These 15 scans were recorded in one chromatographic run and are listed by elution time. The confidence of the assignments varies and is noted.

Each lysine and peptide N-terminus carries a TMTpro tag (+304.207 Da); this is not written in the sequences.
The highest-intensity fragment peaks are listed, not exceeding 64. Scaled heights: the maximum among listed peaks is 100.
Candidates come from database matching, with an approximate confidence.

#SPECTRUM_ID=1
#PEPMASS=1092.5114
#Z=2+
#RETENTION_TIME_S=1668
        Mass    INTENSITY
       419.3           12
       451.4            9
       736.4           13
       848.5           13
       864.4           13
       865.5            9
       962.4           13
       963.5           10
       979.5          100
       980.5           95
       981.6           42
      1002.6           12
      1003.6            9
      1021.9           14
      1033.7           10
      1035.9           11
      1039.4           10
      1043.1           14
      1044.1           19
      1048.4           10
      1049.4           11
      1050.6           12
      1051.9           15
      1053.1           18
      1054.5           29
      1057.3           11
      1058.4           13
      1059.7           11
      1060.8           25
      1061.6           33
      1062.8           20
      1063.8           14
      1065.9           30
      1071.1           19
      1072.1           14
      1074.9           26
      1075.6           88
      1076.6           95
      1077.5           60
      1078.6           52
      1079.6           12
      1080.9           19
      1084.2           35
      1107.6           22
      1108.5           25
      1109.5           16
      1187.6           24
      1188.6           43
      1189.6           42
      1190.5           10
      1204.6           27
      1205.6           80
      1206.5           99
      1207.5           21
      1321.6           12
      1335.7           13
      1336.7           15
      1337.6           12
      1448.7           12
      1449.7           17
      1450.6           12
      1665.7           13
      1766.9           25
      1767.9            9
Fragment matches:
419.3	y3 or b1
736.4	b4
848.5	y7 or b5-NH3
962.4	b6-H2O or y8-NH3
979.5	y8
1076.6	y9
1077.5	y9 M+1
1108.5	b7
1109.5	b7 M+1
1187.6	b8-H2O or y10-NH3
1188.6	b8-NH3
1204.6	y10
1205.6	b8
1336.7	b9
1337.6	b9 M+1
1448.7	y12
Candidate: NTSEQ[+0.9840]DQPMGGWEMIR
Estimated confidence: 0.35
Could also be: NTSEQDQPMGGWEMIR via the M+1 peak (confidence 0.25); other (confidence 0.40)

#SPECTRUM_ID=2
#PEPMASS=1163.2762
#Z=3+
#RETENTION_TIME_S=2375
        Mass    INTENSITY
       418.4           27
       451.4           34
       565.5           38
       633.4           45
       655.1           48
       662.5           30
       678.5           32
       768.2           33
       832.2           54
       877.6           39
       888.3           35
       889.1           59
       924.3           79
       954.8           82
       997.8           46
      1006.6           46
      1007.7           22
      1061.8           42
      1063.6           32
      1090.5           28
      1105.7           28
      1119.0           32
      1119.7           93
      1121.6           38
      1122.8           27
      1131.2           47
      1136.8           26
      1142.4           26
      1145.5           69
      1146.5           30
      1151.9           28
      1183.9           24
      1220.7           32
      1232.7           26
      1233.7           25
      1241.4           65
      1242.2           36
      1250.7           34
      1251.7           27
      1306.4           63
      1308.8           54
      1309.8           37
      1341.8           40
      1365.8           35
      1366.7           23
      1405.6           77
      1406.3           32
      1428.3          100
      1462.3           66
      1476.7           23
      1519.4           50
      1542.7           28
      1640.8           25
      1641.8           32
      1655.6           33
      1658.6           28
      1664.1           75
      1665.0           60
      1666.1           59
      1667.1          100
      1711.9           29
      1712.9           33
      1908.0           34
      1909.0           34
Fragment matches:
451.4	y1
565.5	y2
633.4	b3
678.5	y3
877.6	y5
889.1	b10++
1006.6	y6
1007.7	y6 M+1
1090.5	y16++
1119.7	b14++
1121.6	y7
1183.9	b15++
1232.7	y8-H2O or b16-H2O++
1250.7	y8
1251.7	y8 M+1
1306.4	b17++
1341.8	b18++
1365.8	y9
1366.7	y9 M+1
1405.6	b19++
1428.3	y19++
1462.3	b20++
1476.7	y10-NH3 or y20-H2O++
1519.4	b21++
1542.7	y21++
1640.8	y11
1664.1	b9
1665.0	b9 M+1
1711.9	y12
1712.9	y12 M+1
Candidate: VNDN[+0.9840]KEPEQIAFQDEDEAQLNK
Estimated confidence: 0.50
Could also be: VN[+0.9840]DNKEPEQIAFQDEDEAQLNK (confidence 0.15); VNDNKEPEQ[+0.9840]IAFQDEDEAQLNK (confidence 0.15); VNDNKEPEQIAFQ[+0.9840]DEDEAQLNK (confidence 0.05)
The doubt is over which residue is modified.

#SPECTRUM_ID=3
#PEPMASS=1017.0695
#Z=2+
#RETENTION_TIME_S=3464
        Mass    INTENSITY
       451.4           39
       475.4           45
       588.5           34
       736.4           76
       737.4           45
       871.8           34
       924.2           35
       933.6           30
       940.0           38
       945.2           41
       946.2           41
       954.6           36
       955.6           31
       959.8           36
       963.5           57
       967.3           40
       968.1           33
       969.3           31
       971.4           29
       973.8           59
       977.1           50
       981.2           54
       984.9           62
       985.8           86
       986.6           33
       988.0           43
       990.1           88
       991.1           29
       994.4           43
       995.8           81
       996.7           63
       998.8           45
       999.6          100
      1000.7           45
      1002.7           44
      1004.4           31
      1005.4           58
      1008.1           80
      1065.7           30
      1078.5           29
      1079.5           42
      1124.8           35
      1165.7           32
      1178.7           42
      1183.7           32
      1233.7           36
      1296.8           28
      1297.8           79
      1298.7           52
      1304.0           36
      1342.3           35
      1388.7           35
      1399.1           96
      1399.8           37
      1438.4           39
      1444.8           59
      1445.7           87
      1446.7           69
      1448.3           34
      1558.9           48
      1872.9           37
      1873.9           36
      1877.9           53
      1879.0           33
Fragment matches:
475.4	b2
588.5	b3
954.6	b7
1008.1	prec-H2O++
1065.7	b9-NH3
1079.5	y11
1178.7	y12
1296.8	b11
1388.7	y14
1445.7	y15
1446.7	y15 M+1
1558.9	y16
Candidate: AVLGPLVGAVDQ[+0.9840]GTSSTR
Estimated confidence: 0.40
Could also be: other (confidence 0.60)

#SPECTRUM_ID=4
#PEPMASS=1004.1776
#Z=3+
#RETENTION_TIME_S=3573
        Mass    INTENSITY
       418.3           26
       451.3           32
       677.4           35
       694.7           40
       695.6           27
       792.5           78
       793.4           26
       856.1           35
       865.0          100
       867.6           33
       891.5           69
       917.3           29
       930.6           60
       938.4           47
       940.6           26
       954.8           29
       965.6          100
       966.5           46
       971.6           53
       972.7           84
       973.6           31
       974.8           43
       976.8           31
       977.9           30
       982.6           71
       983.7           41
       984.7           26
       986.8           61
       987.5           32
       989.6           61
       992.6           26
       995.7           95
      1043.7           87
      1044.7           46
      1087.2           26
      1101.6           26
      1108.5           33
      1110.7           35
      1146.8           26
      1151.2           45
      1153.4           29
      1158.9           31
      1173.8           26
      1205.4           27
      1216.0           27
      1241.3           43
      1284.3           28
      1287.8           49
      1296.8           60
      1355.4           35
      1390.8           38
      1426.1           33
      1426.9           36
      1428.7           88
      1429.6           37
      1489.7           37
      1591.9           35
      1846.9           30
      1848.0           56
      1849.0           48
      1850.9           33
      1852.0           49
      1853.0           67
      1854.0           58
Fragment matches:
418.3	b1
677.4	y6
792.5	y7
793.4	y7 M+1
974.8	y18++
995.7	b19++
1153.4	y23-NH3++
1296.8	y27++
Candidate: IGVGGGAASSVQVQGDNTSDLDFGAVQR via the M+1 peak
Estimated confidence: 0.45
Could also be: IFETLQDKYYEEYRM[+15.9949]SDR (confidence 0.10); other (confidence 0.45)

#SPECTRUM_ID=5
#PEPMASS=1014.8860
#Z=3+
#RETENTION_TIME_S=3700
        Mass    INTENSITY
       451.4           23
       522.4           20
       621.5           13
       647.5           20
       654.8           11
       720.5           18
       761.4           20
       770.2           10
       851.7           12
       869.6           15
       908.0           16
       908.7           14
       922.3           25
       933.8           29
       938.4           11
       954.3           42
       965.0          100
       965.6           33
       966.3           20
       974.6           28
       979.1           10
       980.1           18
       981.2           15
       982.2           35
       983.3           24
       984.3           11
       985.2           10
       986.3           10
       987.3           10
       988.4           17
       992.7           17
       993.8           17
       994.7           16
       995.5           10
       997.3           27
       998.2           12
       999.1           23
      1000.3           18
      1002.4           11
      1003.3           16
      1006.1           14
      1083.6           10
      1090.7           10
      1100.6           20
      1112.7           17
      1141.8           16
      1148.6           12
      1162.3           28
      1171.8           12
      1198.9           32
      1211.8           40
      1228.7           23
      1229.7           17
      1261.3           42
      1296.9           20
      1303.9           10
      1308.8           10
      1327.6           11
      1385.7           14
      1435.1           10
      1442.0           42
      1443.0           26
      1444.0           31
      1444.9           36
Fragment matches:
451.4	y1
522.4	y2
621.5	y3
647.5	b3
720.5	y4
761.4	b4
770.2	y11++
851.7	y12++
908.0	y13++
965.6	y14++
1100.6	y7
1112.7	b17++
1141.8	y18++
1162.3	b18++
1171.8	y8
1198.9	y19++
1211.8	b19++
1228.7	b9
1229.7	b9 M+1
1261.3	b20++
1296.9	b21++
1308.8	y9
Candidate: NIDNPALADIYTEHAH[+15.9949]QVVVAK
Estimated confidence: 0.70
Could also be: other (confidence 0.30)

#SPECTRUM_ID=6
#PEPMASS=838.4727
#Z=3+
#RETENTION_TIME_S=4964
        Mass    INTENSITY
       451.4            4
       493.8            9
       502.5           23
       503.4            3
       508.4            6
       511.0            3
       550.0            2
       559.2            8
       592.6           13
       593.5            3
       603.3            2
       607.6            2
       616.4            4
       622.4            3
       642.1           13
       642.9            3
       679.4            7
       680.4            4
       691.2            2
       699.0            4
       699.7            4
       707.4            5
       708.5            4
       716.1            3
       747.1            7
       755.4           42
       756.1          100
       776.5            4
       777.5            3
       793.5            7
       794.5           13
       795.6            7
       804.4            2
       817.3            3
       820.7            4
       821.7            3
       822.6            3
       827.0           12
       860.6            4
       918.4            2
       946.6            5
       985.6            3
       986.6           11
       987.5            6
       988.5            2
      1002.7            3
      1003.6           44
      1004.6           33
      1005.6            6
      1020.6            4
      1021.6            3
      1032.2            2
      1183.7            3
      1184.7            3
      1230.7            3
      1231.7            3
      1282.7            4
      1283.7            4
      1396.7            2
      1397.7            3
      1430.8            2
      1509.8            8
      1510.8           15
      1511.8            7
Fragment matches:
451.4	y1
502.5	y7++
508.4	y2
592.6	b8++
616.4	y9++
622.4	y3
642.1	b9++
679.4	y4
680.4	y4 M+1
707.4	b4
756.1	b11++
793.5	y5
794.5	b5
804.4	b12++
860.6	y13++
946.6	b15++
985.6	y7-H2O
986.6	y7-NH3
987.5	y7-NH3 M+1
1002.7	b7-H2O
1003.6	y7
1004.6	y7 M+1
1020.6	b7
1032.2	b17++
1183.7	b8
1282.7	b9
1283.7	b9 M+1
1397.7	b10
1510.8	b11
1511.8	b11 M+1
Candidate: AFLASPEYVN[+0.9840]LPINGNGK
Estimated confidence: 0.30
Could also be: AFLASPEYVNLPIN[+0.9840]GNGK (confidence 0.30); AFLASPEYVNLPINGNGK via the M+1 peak (confidence 0.10); other (confidence 0.30)

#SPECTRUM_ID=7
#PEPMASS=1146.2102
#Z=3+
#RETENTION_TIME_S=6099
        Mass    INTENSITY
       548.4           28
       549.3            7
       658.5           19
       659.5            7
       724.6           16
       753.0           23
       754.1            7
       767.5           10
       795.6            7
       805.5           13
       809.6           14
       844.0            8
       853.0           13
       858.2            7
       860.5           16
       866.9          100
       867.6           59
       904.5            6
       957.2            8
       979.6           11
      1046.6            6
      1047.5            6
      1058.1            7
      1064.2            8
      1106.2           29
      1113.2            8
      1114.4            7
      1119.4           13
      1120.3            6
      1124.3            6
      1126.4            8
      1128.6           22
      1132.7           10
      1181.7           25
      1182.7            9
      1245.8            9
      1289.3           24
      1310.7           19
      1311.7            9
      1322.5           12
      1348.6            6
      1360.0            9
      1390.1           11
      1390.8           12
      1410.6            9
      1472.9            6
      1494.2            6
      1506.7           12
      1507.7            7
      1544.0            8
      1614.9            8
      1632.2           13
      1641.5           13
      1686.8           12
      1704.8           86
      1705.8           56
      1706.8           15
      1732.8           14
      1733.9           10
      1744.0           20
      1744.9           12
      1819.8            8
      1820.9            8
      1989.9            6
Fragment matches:
658.5	y5
659.5	y5 M+1
724.6	b9++
753.0	b10++ or y20+++
767.5	b3
795.6	y14-H2O++
809.6	b11++
844.0	y15-H2O++
853.0	y15++
860.5	y7
866.9	b12++
957.2	b14-H2O++
979.6	b5
1064.2	y19++
1128.6	y20++
1181.7	b7
1182.7	b7 M+1
1289.3	b20++
1310.7	b8
1311.7	b8 M+1
1348.6	y11
1390.1	b22++
1506.7	y13
1507.7	y13 M+1
1632.2	b26++
1704.8	y15
1705.8	y15 M+1
1732.8	b12
1733.9	b12 M+1
1819.8	y16
1820.9	y16 M+1
1989.9	y18
Candidate: FWEVISDEHGIDPTGTYH[+15.9949]GDSDLQLER
Estimated confidence: 0.70
Could also be: other (confidence 0.30)

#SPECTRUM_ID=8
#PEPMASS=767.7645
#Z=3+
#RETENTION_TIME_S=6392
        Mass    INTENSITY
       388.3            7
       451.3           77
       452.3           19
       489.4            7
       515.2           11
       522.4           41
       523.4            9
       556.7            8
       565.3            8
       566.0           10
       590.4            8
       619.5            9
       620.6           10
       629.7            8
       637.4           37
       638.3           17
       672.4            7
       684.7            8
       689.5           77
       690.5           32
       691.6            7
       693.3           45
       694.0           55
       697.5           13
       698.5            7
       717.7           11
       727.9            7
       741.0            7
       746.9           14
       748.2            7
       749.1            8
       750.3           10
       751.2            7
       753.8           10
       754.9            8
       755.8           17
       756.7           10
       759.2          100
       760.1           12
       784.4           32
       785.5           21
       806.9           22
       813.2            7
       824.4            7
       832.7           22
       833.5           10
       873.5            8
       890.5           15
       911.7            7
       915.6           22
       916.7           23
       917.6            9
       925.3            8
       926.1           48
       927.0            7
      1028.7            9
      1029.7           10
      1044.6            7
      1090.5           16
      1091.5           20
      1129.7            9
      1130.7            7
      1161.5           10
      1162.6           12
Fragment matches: none
Candidate: no reliable match

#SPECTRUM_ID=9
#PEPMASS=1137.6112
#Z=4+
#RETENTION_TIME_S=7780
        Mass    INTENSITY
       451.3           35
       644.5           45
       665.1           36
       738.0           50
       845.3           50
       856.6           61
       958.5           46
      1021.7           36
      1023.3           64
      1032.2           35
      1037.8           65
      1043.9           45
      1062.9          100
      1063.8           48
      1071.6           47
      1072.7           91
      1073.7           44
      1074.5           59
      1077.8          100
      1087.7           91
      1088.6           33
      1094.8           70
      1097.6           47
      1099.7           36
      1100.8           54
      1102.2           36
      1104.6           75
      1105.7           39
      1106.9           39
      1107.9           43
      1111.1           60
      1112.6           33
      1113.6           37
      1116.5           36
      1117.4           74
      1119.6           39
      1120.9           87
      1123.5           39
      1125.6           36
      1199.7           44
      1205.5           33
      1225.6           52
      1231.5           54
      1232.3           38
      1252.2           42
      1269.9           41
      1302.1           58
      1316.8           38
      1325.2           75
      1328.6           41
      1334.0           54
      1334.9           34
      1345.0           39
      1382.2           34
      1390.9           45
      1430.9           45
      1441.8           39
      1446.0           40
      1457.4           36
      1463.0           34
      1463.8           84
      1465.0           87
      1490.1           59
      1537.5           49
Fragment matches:
644.5	y6
856.6	y8
958.5	b5
1071.6	b6
1072.7	y17++
1199.7	b7
1205.5	y19++
1252.2	b18++
1269.9	y20++
1328.6	b8
1334.0	y21++
1441.8	b9
1490.1	y24++
1537.5	b23++
Candidate: LH[+15.9949]EEEIQELQAQIQEQHVQIDVDVSKPDLTAALR
Estimated confidence: 0.35
Could also be: other (confidence 0.65)

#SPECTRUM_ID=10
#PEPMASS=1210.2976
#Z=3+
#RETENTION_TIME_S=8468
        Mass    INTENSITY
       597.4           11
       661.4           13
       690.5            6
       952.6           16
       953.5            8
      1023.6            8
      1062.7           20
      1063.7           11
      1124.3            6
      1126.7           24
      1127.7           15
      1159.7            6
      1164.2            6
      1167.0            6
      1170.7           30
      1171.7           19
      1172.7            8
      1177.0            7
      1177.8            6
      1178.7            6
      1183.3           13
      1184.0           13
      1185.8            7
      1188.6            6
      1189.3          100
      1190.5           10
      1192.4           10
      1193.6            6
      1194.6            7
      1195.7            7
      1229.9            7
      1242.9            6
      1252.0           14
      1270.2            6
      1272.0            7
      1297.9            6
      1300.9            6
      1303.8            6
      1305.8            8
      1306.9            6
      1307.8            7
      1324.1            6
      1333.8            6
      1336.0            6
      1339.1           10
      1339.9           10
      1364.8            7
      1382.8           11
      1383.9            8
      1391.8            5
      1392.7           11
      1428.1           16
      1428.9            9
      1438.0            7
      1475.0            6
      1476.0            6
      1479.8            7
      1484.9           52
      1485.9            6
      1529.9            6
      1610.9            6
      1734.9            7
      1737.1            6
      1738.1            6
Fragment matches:
661.4	y5
690.5	b5
952.6	b7
953.5	b7 M+1
1023.6	b8
1126.7	y10
1127.7	y10 M+1
1170.7	b9
1171.7	b9 M+1
1184.0	b20++
1252.0	b21++
1300.9	b22++
1303.8	y23++
1339.1	y24++
1364.8	y12
1382.8	b11
1383.9	b11 M+1
1392.7	b24++
1428.1	b25++
1479.8	y13
1484.9	b26++
1610.9	b13
Candidate: GAGTVFDAFPDQ[+0.9840]VAIQLNDTHPALAIPELM[+15.9949]R
Estimated confidence: 0.45
Could also be: GAGTVFDAFPDQVAIQLN[+0.9840]DTHPALAIPELM[+15.9949]R (confidence 0.25); GAGTVFDAFPDQVAIQ[+0.9840]LNDTHPALAIPELM[+15.9949]R (confidence 0.15); other (confidence 0.15)
The doubt is over which residue is modified.

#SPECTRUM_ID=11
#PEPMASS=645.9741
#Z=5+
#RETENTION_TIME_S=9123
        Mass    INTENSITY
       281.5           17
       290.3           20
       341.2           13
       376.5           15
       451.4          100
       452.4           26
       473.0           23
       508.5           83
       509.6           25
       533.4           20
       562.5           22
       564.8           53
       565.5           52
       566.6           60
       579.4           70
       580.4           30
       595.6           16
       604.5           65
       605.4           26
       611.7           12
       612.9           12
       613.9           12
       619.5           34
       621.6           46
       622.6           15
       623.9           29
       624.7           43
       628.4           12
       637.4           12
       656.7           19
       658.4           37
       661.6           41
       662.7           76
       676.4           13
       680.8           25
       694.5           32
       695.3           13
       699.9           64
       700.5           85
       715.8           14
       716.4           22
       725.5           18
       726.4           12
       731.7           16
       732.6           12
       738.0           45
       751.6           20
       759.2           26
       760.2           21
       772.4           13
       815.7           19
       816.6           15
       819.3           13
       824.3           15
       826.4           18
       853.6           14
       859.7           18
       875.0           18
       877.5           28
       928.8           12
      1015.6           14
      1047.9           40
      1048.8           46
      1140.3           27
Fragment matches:
290.3	y2++
376.5	y4++
451.4	y1
452.4	y1 M+1
562.5	y2-NH3
566.6	y8++
579.4	y2
580.4	y2 M+1
604.5	b2
605.4	b2 M+1
619.5	y14+++
699.9	y16+++
751.6	y4
772.4	b4
815.7	b12++
928.8	y14++
1015.6	b7
1047.9	b16++
Candidate: WLPAGDALLQM[+15.9949]ITIHLPSPVTAQK via the M+1 peak
Estimated confidence: 0.75
Could also be: WLPAGDALLQMITIH[+15.9949]LPSPVTAQK via the M+1 peak (confidence 0.10)
The doubt is over which residue is modified.

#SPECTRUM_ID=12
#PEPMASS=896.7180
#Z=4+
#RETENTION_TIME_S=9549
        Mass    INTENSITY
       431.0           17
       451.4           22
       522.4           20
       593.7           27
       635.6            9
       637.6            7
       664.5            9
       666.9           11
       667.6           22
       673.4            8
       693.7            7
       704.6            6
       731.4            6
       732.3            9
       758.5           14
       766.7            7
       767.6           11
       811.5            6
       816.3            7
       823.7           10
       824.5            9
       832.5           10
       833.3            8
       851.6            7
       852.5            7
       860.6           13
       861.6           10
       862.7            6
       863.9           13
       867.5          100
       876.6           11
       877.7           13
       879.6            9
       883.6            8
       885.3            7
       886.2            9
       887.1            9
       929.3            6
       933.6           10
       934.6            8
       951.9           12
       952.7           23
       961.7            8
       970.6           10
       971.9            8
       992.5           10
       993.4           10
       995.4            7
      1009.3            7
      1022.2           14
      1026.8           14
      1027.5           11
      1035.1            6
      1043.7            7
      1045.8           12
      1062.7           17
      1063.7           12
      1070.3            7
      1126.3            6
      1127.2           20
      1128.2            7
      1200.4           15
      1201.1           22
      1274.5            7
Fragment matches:
431.0	y5++
451.4	y1
522.4	y2
635.6	y3
673.4	b4
731.4	y10++
832.5	y12++
860.6	y5
1026.8	y16++ or b17++
1200.4	b20++
Candidate: LAALNDDGDLTELGSMMAEFPLDPQLAK
Estimated confidence: 0.90
Could also be: n/a

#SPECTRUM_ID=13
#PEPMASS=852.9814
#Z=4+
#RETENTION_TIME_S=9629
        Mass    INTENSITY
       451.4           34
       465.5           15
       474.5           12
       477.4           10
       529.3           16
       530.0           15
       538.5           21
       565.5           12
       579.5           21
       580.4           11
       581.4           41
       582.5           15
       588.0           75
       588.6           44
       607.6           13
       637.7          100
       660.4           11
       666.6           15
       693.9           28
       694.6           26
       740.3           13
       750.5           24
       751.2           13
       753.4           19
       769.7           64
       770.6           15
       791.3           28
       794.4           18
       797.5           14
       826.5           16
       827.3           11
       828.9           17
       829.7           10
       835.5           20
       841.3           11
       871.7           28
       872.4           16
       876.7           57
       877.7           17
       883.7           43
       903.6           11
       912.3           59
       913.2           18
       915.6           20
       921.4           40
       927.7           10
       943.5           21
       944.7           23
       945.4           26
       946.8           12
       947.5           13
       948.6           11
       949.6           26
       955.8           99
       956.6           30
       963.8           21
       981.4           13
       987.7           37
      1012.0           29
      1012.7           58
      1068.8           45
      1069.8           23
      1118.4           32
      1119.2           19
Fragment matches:
451.4	y1
565.5	y2
581.4	b2
582.5	b2 M+1
588.0	y7++ or b8++
637.7	y14+++ or b9++
660.4	b3-H2O
666.6	y3
769.7	y10++
797.5	y4
876.7	y12++
912.3	y13++
947.5	b6
955.8	y14++
1012.0	y15++
1068.8	y16++
1118.4	b18++ or y17++
Candidate: YLPPATQVVLISATLPHEILEMTNK with a sodium ion in place of a proton (+21.982 Da); the site is not settled
Estimated confidence: 0.90
Could also be: n/a

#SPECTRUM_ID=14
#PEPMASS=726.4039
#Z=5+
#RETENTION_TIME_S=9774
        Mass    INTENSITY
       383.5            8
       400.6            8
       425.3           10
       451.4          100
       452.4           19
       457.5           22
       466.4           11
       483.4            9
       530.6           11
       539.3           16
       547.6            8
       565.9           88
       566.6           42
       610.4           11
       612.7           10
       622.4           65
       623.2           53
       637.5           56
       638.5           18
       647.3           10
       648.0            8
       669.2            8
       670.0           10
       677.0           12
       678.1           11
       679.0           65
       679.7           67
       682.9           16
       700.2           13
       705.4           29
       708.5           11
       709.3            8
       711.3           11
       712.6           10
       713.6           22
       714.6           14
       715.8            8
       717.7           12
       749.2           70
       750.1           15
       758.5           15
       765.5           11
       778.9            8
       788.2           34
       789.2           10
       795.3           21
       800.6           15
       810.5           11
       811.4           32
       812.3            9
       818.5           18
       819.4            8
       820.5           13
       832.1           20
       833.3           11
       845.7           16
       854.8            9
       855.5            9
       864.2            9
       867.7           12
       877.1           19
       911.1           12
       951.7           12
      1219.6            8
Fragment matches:
383.5	y3++
451.4	y1
452.4	y1 M+1
483.4	y5++
565.9	b8++
637.5	y2
638.5	y2 M+1
765.5	y3
788.2	y11++
800.6	b5-H2O
818.5	b5
819.4	b5 M+1
845.7	y12++
854.8	b14-H2O++
951.7	y14++
Candidate: TVLLSIQALLSAPNPDDPLANDVAEQWK via the M+1 peak
Estimated confidence: 0.70
Could also be: TVLLSIQALLSAPN[+0.9840]PDDPLANDVAEQWK (confidence 0.15); other (confidence 0.15)
Deamidation and a 13C precursor both add about 1 Da.

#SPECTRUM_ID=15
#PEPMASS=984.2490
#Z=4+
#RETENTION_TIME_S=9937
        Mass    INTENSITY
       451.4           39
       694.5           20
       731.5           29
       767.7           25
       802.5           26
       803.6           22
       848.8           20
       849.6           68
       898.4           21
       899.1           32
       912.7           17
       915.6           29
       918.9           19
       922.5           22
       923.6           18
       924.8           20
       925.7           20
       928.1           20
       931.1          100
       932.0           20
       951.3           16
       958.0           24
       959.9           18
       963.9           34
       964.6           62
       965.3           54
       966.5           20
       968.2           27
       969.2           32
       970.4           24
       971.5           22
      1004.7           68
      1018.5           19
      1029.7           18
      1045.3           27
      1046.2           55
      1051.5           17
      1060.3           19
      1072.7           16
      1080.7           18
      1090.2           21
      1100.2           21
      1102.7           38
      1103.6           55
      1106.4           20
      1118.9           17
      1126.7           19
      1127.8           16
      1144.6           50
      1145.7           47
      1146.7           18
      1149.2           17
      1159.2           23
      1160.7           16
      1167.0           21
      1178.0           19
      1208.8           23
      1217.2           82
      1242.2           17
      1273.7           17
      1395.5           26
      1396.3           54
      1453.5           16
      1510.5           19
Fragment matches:
451.4	y1
731.5	b4
802.5	b5
898.4	y19+++ or y12++
915.6	b6
922.5	b14++
963.9	y13++
969.2	y21+++
1029.7	b7
1102.7	y15++
1126.7	b8-H2O
1127.8	b8-H2O M+1
1144.6	b8
1159.2	y16++
1395.5	y20++
Candidate: VDIVAINDPFIDLNYMVYM[+15.9949]FQYDSTHGK via the M+1 peak
Estimated confidence: 0.65
Could also be: VDIVAINDPFIDLNYMVYM[+15.9949]FQ[+0.9840]YDSTHGK (confidence 0.10); VDIVAINDPFIDLN[+0.9840]YMVYM[+15.9949]FQYDSTHGK (confidence 0.05); other (confidence 0.20)

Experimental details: Species sampled: Homo sapiens. Sample conditions: strain: HEK293T; material: cultured cells; extract: AHA-labelled newly synthesized proteins, streptavidin enrichment. Proteins were proteolysed with trypsin. The fragmentation method was CID, and the measurements were made on Orbitrap Fusion Lumos. The fragment scans are low resolution (about ±0.5 m/z).